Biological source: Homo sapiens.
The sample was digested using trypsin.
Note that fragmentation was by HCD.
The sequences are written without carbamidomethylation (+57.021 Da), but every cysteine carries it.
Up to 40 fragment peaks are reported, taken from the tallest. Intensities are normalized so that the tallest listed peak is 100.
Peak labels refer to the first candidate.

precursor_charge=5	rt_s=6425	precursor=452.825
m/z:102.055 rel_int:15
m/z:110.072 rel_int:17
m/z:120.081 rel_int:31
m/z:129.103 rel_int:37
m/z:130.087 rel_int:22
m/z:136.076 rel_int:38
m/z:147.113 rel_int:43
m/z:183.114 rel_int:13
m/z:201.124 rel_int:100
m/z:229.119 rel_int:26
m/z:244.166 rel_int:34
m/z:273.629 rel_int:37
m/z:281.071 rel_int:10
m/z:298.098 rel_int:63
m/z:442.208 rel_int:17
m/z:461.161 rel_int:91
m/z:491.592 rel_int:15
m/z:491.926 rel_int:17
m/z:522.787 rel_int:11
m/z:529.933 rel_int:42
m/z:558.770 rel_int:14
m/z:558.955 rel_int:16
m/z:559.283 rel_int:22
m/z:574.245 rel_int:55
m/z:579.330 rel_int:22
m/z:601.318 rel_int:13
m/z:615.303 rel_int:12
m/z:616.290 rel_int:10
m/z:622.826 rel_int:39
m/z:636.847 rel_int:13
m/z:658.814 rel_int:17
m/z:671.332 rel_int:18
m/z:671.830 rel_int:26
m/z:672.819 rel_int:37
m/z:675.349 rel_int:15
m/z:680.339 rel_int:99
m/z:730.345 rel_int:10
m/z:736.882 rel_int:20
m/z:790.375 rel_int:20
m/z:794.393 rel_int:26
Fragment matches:
102.055	imm E
110.072	imm H
129.103	y1-H2O
130.087	y1-NH3
136.076	imm Y
147.113	y1
201.124	DL-CO internal
229.119	DL internal
244.166	y2
298.098	b2
442.208	b7-H2O++
461.161	b3
491.592	y12+++
491.926	y12+++ M+1
529.933	y13+++
574.245	b4
622.826	y10++
671.332	y11-H2O++
671.830	y11-NH3++
680.339	y11++
736.882	y12++
794.393	y13++
Peptide matches:
  CHYLVDLDTMRETPREPK [high, 99%]
Molecular formula: C96H154N28O31S2
Theoretical neutral mass: 2259.0776 Da
Backbone bonds with an ion: 9 of 17
From protein: Alpha-1,2-mannosyltransferase ALG9 (ALG9, Q9H6U8)
Position in protein: 533-550
Taxon: Homo sapiens
Stretches of unproven order: C1-H2, T9-E16